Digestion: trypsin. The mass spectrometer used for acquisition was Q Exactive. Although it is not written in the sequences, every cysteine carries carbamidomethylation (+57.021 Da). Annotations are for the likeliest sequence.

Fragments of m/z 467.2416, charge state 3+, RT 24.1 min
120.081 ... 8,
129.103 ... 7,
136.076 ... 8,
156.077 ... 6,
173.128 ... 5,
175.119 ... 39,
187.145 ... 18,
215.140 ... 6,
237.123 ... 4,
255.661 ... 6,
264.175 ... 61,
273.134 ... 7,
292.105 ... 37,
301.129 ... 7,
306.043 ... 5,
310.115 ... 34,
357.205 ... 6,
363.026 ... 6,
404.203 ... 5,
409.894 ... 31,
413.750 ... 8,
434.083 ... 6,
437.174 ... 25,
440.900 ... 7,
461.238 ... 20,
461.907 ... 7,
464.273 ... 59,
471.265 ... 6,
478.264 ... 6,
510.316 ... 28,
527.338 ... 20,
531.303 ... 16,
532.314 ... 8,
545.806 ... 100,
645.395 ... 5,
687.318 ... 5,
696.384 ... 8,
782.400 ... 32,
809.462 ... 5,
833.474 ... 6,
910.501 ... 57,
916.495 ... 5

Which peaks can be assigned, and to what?
ion	m/z
Y immonium	136.076
y(1)	175.119
TL-CO internal	187.145
TL internal	215.140
y(4)-NH3²⁺	255.661
y(4)²⁺	264.175
HY-CO internal	273.134
b(3)-H2O	292.105
HY internal	301.129
b(3)	310.115
y(6)²⁺	357.205
y(10)³⁺	409.894
y(7)²⁺	413.750
prec-H2O³⁺	461.238
y(8)²⁺	464.273
y(4)-NH3	510.316
y(4)	527.338
y(9)²⁺	545.806
b(6)	687.318
y(6)-NH3	696.384
y(7)-NH3	809.462
y(8)-NH3	910.501

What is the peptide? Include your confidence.
GDHYTLGEPVRR (0.99)